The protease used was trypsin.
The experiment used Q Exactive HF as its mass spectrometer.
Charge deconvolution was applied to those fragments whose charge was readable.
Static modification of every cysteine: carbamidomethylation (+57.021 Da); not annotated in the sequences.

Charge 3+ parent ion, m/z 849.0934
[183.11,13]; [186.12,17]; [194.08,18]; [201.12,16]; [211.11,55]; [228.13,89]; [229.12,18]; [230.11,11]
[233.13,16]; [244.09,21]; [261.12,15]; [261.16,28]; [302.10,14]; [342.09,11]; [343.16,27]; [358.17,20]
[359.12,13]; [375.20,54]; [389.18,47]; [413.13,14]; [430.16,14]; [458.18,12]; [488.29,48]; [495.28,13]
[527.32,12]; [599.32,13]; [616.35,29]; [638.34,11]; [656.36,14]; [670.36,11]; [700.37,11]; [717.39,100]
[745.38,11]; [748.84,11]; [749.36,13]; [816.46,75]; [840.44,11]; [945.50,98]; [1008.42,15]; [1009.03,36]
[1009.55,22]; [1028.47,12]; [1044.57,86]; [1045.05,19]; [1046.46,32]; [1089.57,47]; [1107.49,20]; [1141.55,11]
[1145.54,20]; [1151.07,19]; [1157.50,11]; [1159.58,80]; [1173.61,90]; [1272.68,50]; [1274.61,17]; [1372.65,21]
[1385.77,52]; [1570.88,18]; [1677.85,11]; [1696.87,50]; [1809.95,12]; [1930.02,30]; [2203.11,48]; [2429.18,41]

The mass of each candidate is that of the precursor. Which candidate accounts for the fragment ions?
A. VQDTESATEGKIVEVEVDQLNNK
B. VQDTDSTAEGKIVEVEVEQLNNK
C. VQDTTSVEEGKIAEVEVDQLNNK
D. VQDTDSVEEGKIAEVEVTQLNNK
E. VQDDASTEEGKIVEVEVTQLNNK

E, namely VQDDASTEEGKIVEVEVTQLNNK. The b and y ion matches total 9 for A, 9 for B, 9 for C, 14 for D and 20 for E.

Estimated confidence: confident
Assignments:
y2 261.16
y3 375.20
y4 488.29
y5 616.35
y6 717.39
y7 816.46
y8 945.50
y9 1044.57
y10 1173.61
y11 1272.68
y12 1385.77
y14 1570.88
y17 1930.02
y18++ 1009.03
y20 2203.11
y21++ 1159.58
b2 228.13
b3 343.16
b4 458.18
b13 1372.65
y3-NH3 358.17
y5-NH3 599.32
y6-NH3 700.37
y21-NH3++ 1151.07
y22-NH3 2429.18
b2-NH3 211.11
VT-H2O internal 183.11
GK internal 186.12
VT internal 201.12
VE internal 229.12
TQ internal 230.11
QD internal 244.09
DDA internal 302.10
QDD internal 359.12
QDDA internal 430.16